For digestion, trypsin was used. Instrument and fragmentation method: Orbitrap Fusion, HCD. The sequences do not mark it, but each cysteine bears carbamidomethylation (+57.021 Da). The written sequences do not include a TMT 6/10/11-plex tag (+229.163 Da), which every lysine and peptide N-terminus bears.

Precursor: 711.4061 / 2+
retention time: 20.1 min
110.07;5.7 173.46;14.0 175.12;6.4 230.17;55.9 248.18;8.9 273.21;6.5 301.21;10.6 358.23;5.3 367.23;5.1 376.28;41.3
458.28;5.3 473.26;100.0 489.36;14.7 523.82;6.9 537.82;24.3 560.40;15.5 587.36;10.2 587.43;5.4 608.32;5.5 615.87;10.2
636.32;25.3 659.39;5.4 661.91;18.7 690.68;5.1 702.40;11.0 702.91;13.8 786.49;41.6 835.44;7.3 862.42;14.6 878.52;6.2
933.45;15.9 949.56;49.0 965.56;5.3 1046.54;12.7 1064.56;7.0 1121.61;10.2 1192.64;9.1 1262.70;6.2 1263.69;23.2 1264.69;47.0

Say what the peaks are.
y1+ at 376.28 | y2+ at 489.36 | y3+ at 560.40 | y5+ at 786.49 | y6+ at 949.56 | y8+ at 1121.61 | b1+ at 301.21 | b2+ at 358.23 | b3+ at 473.26 | b4+ at 636.32 | b6+ at 862.42 | b7+ at 933.45 | b8+ at 1046.54 | a1+ at 273.21 | precursor-H2O++ at 702.40 | intact tag at 230.17 | precursor-H2O++ isotope at 702.91

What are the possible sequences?
AGDYPEAIK 99%

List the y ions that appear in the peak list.
y1, y2, y3, y5, y6 and y8.

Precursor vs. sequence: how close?
Expected m/z 711.4057; deviation +0.6 ppm.

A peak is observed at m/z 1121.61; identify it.
The peak at m/z 1121.61 is y8+: the last 8 residues (GDYPEAIK), charge 1+.

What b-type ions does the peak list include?
b1, b2, b3, b4, b6, b7 and b8.